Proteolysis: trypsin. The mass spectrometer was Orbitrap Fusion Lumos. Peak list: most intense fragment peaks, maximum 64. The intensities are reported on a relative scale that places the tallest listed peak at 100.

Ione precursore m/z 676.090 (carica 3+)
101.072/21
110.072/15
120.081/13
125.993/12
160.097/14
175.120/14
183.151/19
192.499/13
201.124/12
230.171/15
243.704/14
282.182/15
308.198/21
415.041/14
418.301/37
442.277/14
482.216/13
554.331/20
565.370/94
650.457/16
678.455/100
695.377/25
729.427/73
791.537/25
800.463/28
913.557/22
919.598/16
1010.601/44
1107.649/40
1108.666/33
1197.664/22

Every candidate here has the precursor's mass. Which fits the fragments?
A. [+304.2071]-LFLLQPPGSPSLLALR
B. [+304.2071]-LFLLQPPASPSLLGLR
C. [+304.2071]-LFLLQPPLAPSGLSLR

Chosen: C ([+304.2071]-LFLLQPPLAPSGLSLR). Matched b and y ions by option: 10 for A, 10 for B and 12 for C.

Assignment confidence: 99%
Assigned peaks: 678.455: b3; 565.370: b2; 729.427: y7; 1010.601: y10; 1107.649: y11; 418.301: b1; 800.463: y8; 791.537: b4; 913.557: y9; 308.198: internal PPL; 101.072: immonium Q; 554.331: y11^2; 919.598: b5; 650.457: a3; 282.182: internal PLA; 175.120: y1; 120.081: immonium F; 201.124: internal LS